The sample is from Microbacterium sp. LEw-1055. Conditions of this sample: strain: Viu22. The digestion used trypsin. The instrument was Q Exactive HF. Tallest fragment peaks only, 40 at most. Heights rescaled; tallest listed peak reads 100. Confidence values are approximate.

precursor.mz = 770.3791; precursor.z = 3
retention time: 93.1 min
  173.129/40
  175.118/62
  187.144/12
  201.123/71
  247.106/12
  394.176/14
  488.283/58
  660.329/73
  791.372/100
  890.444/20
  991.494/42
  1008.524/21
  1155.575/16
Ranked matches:
#1 VTGDLQHASVFYTVMGDEALR, 0.90
PTMs: none
Elemental formula: C101H157N27O33S
Theoretical neutral mass: 2308.1158 Da
Error: -0.1 ppm
Order taken from the database: V1-T2, G3-V10, G16-D17, E18-L20
Annotation: 173.129 a(2); 175.118 y(1); 201.123 b(2); 488.283 y(4); 660.329 y(6); 791.372 y(7); 890.444 y(8); 991.494 y(9); 1008.524 b(10); 1155.575 b(11)